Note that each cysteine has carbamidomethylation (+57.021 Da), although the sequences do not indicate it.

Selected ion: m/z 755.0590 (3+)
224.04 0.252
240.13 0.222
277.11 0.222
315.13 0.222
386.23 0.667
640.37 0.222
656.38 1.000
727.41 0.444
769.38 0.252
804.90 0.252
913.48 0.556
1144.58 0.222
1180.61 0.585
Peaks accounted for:
m/z 656.38: y8
m/z 727.41: y9
m/z 913.48: y11
m/z 1180.61: b11
m/z 640.37: b7-H2O
Sequence: VSTGSLIM[Oxidation]VFEVAGEAGAAAPAAK
Reliability: 0.60
Next best: nothing close

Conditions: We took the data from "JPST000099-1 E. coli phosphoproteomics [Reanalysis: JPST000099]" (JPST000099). Source organism: Escherichia coli. Conditions of this sample: extract: phosphopeptide enrichment. Enzyme used for proteolysis: trypsin. Instrument of acquisition: TripleTOF 5600.